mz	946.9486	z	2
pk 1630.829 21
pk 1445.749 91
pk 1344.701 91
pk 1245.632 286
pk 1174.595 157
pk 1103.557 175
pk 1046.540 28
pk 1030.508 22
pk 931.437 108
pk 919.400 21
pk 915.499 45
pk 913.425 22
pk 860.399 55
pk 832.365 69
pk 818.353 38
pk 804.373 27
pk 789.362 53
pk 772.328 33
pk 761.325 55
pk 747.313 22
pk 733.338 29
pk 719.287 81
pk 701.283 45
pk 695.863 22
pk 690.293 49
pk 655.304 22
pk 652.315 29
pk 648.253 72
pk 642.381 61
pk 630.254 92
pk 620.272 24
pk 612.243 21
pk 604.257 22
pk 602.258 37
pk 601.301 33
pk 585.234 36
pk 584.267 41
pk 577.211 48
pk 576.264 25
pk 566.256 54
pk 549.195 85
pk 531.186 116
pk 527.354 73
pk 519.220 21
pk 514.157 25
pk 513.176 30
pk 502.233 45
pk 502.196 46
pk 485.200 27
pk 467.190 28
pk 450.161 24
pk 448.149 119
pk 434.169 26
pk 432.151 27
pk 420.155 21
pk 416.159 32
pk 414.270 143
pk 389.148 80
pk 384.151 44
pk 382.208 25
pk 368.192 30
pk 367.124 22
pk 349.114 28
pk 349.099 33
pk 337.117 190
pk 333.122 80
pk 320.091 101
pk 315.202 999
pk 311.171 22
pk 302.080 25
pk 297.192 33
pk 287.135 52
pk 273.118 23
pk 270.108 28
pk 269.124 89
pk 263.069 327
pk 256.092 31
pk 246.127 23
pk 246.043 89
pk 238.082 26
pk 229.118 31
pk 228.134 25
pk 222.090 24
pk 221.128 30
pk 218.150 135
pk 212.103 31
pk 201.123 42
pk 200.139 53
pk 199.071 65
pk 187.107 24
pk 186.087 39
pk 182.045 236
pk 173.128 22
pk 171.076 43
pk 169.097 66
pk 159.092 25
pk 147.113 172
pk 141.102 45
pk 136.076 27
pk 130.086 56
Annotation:
* 315.202 = y3+
* 263.069 = b2+
* 1245.632 = y12+
* 1103.557 = y10+
* 147.113 = y1+
* 1174.595 = y11+
* 414.270 = y4+
* 218.150 = y2+
* 448.149 = b4+
* 531.186 = b5-H2O+
* 320.091 = b3+
* 630.254 = b6-H2O+
* 1445.749 = y14+
* 1344.701 = y13+
* 269.124 = GQT-H2O internal
* 549.195 = b5+
* 389.148 = C(cam)ID internal
* 333.122 = M(ox)GQ internal
* 527.354 = y5+
* 169.097 = PA internal
* 199.071 = b2-CH4SO+
* 642.381 = y6+
* 130.086 = y1-NH3+
* 200.139 = y2-H2O+
* 287.135 = GQT internal
* 141.102 = PA-CO internal
* 915.499 = y8+
* 502.233 = C(cam)IDL internal
* 384.151 = b4-CH4SO+
* 201.123 = y2-NH3+
* 584.267 = b6-CH4SO+
* 186.087 = GQ internal
* 772.328 = b8-H2O+
* 349.099 = GMC(cam) internal
* 297.192 = y3-H2O+
* 256.092 = b3-CH4SO+
* 229.118 = ID internal
* 1046.540 = y9+
* 485.200 = b5-CH4SO+
* 434.169 = M(ox)GQT internal
* 302.080 = b3-H2O+
* 655.304 = b7-CH4SO+
* 1630.829 = y16+
* 420.155 = a4+
Peptide: DM(ox)GQTVAAGMC(cam)IDLVPAK (99%)
Modified residues: oxidation on M2 and carbamidomethylation on C11; Formula: C78H133N21O27S3; Calculated mass: 1891.8842 Da; Precursor mass error: -0.8 ppm; Explained intensity: 65%; Source protein: Elongation factor 1-alpha (tuf, O27132); Residues: 396-413; Protein's organism: Methanothermobacter thermautotrophicus; Measured neutral mass: 1891.883 Da

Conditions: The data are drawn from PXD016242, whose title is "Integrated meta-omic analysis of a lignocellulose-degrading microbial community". Experimental condition: organism: SEM1b microbial consortium (Ruminiclostridium thermocellum, Coprothermobacter proteolyticus, Methanothermobacter thermautotrophicus and others); material: cells from culture; medium: spruce cellulose medium; time: 13 h. Proteolytic enzyme: trypsin. Which instrument and fragmentation? Q Exactive and HCD.